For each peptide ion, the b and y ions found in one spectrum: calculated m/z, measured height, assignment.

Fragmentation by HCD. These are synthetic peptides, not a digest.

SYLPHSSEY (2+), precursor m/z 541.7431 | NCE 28
```text
• peak 182.081 51 "y1"
• peak 251.103 100 "b2"
• peak 311.124 2 "y2"
• peak 364.187 11 "b3"
• peak 416.695 8 "y7^2"
• peak 451.206 1 "b8^2"
• peak 485.188 2 "y4"
• peak 498.227 3 "y8^2"
• peak 598.298 3 "b5"
• peak 622.247 33 "y5"
• peak 685.330 2 "b6"
• peak 719.299 98 "y6"
• peak 772.362 3 "b7"
• peak 832.384 75 "y7"
• peak 901.405 18 "b8"
• peak 995.447 2 "y8"
```

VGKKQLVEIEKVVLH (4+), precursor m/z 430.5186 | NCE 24
```text
• peak 156.077 17 "y1"
• peak 234.152 4 "y4^2"
• peak 368.229 7 "y3"
• peak 419.263 8 "y7^2"
• peak 441.774 5 "b8^2"
• peak 467.298 6 "y4"
• peak 483.785 5 "y8^2"
• peak 498.316 7 "b9^2"
• peak 521.659 8 "y13^3"
• peak 521.999 7 "b14^3"
• peak 533.319 7 "y9^2"
• peak 540.666 100 "y14^3"
• peak 562.837 6 "b10^2"
• peak 589.861 3 "y10^2"
• peak 595.393 5 "y5"
• peak 626.885 5 "b11^2"
• peak 654.430 4 "b6"
• peak 725.953 4 "b13^2"
```

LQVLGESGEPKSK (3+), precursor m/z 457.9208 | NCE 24
```text
• peak 147.113 1 "y1"
• peak 230.150 4 "y4^2"
• peak 234.145 4 "y2"
• peak 242.150 60 "b2"
• peak 323.182 1 "y6^2"
• peak 341.218 14 "b3"
• peak 366.698 9 "y7^2"
• peak 431.219 3 "y8^2"
• peak 454.302 2 "b4"
• peak 459.293 24 "y4"
• peak 459.730 34 "y9^2"
• peak 516.272 59 "y10^2"
• peak 565.806 100 "y11^2"
• peak 588.335 2 "y5"
• peak 629.836 16 "y12^2"
• peak 640.366 2 "b6"
• peak 645.357 9 "y6"
• peak 732.389 18 "y7"
• peak 861.431 3 "y8"
• peak 918.453 33 "y9"
• peak 1031.537 5 "y10"
```

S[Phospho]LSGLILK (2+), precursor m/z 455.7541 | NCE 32
```text
• peak 147.113 100 "y1"
• peak 260.197 56 "y2"
• peak 281.090 5 "b2"
• peak 373.281 18 "y3"
• peak 486.365 6 "y4"
• peak 543.386 19 "y5"
• peak 630.419 56 "y6"
```

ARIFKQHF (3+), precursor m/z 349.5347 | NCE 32
```text
• peak 166.086 31 "y1"
• peak 228.146 100 "b2"
• peak 303.145 42 "y2"
• peak 341.230 44 "b3"
• peak 372.729 5 "b6^2"
• peak 441.259 12 "b7^2"
• peak 488.298 19 "b4"
• peak 559.299 9 "y4"
• peak 616.393 12 "b5"
• peak 744.452 6 "b6"
```

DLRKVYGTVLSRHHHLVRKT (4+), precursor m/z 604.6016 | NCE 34
```text
• peak 120.066 27 "y1"
• peak 229.118 8 "b2"
• peak 248.160 8 "y2"
• peak 306.695 8 "b5^2"
• peak 377.240 57 "y6^2"
• peak 385.219 8 "b3"
• peak 388.227 8 "b6^2"
• peak 404.262 3 "y3"
• peak 445.770 11 "y7^2"
• peak 461.941 5 "y11^3"
• peak 467.261 3 "b8^2"
• peak 494.964 11 "y12^3"
• peak 503.330 22 "y4"
• peak 513.314 19 "b4"
• peak 514.299 8 "y8^2"
• peak 516.795 5 "b9^2"
• peak 528.646 5 "y13^3"
• peak 547.653 8 "y14^3"
• peak 602.008 11 "y15^3"
• peak 612.383 16 "b5"
• peak 616.414 54 "y5"
• peak 635.866 38 "y10^2"
• peak 692.408 100 "y11^2"
• peak 694.904 14 "b12^2"
• peak 741.942 46 "y12^2"
• peak 753.473 24 "y6"
• peak 775.446 14 "b6"
• peak 792.466 19 "y13^2"
• peak 820.976 41 "y14^2"
• peak 831.963 38 "b14^2"
• peak 832.468 41 "b7"
• peak 902.508 11 "y15^2"
• peak 1027.591 3 "y8"
```

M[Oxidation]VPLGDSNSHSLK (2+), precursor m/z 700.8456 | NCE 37
```text
• peak 147.113 14 "y1"
• peak 247.111 20 "b2"
• peak 260.197 5 "y2"
• peak 344.164 8 "b3"
• peak 347.229 15 "y3"
• peak 472.725 8 "y9^2"
• peak 484.288 23 "y4"
• peak 529.267 6 "y10^2"
• peak 571.320 12 "y5"
• peak 577.794 19 "y11^2"
• peak 772.395 28 "y7"
• peak 887.422 9 "y8"
• peak 944.443 100 "y9"
• peak 1057.527 38 "y10"
• peak 1154.580 87 "y11"
```

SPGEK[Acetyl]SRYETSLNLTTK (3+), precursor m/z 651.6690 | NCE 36
```text
• peak 147.113 29 "y1"
• peak 185.092 28 "b2"
• peak 242.114 10 "b3"
• peak 248.160 41 "y2"
• peak 349.208 22 "y3"
• peak 371.156 4 "b4"
• peak 462.292 9 "y4"
• peak 538.754 1 "b9^2"
• peak 541.262 2 "b5"
• peak 576.335 13 "y5"
• peak 589.278 20 "b10^2"
• peak 632.794 2 "b11^2"
• peak 663.357 2 "y11^2"
• peak 689.419 7 "y6"
• peak 706.873 14 "y12^2"
• peak 746.357 4 "b13^2"
• peak 776.451 9 "y7"
• peak 784.395 2 "b7"
• peak 791.925 19 "y13^2"
• peak 856.447 20 "y14^2"
• peak 877.499 9 "y8"
• peak 884.957 100 "y15^2"
• peak 933.484 12 "y16^2"
• peak 1076.501 2 "b9"
• peak 1169.605 4 "y10"
• peak 1177.548 5 "b10"
```

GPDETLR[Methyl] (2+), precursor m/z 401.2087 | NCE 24
```text
• peak 155.081 28 "b2"
• peak 189.135 11 "y1"
• peak 270.108 25 "b3"
• peak 302.219 9 "y2"
• peak 324.172 1 "y5^2"
• peak 372.698 69 "y6^2"
• peak 399.151 6 "b4"
• peak 403.266 36 "y3"
• peak 532.309 35 "y4"
• peak 647.336 100 "y5"
```

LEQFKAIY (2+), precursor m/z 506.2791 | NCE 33
```text
• peak 182.081 100 "y1"
• peak 243.134 64 "b2"
• peak 295.165 7 "y2"
• peak 359.200 7 "b6^2"
• peak 366.202 2 "y3"
• peak 371.193 26 "b3"
• peak 494.297 30 "y4"
• peak 518.261 9 "b4"
• peak 641.366 23 "y5"
• peak 646.356 13 "b5"
• peak 717.393 78 "b6"
• peak 769.424 20 "y6"
• peak 830.477 13 "b7"
• peak 898.467 12 "y7"
```

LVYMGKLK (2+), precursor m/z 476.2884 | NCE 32
```text
• peak 147.113 5 "y1"
• peak 213.160 31 "b2"
• peak 260.197 5 "y2"
• peak 370.212 8 "y6^2"
• peak 376.223 4 "b3"
• peak 388.292 4 "y3"
• peak 419.746 3 "y7^2"
• peak 445.313 24 "y4"
• peak 576.354 27 "y5"
• peak 692.380 3 "b6"
• peak 739.417 100 "y6"
• peak 838.486 15 "y7"
```

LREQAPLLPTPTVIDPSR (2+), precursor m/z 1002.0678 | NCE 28
```text
• peak 175.119 5 "y1"
• peak 270.192 2 "b2"
• peak 359.204 100 "y3"
• peak 399.235 1 "b3"
• peak 527.294 2 "b4"
• peak 598.331 3 "b5"
• peak 884.484 2 "y8"
• peak 921.552 6 "b8"
• peak 1082.584 9 "y10"
• peak 1119.652 2 "b10"
• peak 1195.668 2 "y11"
• peak 1405.805 7 "y13"
• peak 1416.821 1 "b13"
• peak 1476.842 1 "y14"
• peak 1529.905 1 "b14"
• peak 1644.932 85 "b15"
• peak 1733.943 2 "y16"
```

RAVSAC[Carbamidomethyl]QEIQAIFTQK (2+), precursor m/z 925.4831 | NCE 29
```text
• peak 147.113 21 "y1"
• peak 275.171 22 "y2"
• peak 376.219 44 "y3"
• peak 414.246 10 "b4"
• peak 451.711 17 "b8^2"
• peak 508.253 19 "b9^2"
• peak 523.287 64 "y4"
• peak 572.282 43 "b10^2"
• peak 607.801 100 "b11^2"
• peak 636.372 17 "y5"
• peak 664.343 13 "b12^2"
• peak 707.409 24 "y6"
• peak 788.401 16 "b14^2"
• peak 835.467 13 "y7"
• peak 902.415 43 "b8"
• peak 1015.499 44 "b9"
• peak 1143.557 39 "b10"
• peak 1214.595 64 "b11"
• peak 1327.679 91 "b12"
• peak 1474.747 48 "b13"
• peak 1575.795 33 "b14"
• peak 1693.858 8 "y15"
• peak 1703.853 9 "b15"
```

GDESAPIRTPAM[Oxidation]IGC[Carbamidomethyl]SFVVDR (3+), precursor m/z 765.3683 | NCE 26
```text
• peak 173.056 5 "b2"
• peak 175.119 4 "y1"
• peak 302.098 3 "b3"
• peak 389.130 2 "b4"
• peak 389.214 2 "y3"
• peak 460.167 5 "b5"
• peak 488.283 2 "y4"
• peak 526.763 1 "y9^2"
• peak 621.793 3 "b12^2"
• peak 635.351 2 "y5"
• peak 684.326 2 "y12^2"
• peak 722.383 4 "y6"
• peak 812.900 3 "y14^2"
• peak 869.442 2 "y15^2"
• peak 882.414 5 "y7"
• peak 917.969 100 "y16^2"
• peak 927.453 1 "b9"
• peak 939.435 11 "y8"
• peak 953.487 15 "y17^2"
• peak 997.003 13 "y18^2"
• peak 1052.519 5 "y9"
• peak 1061.525 2 "y19^2"
• peak 1095.543 1 "b11"
• peak 1242.578 2 "b12"
```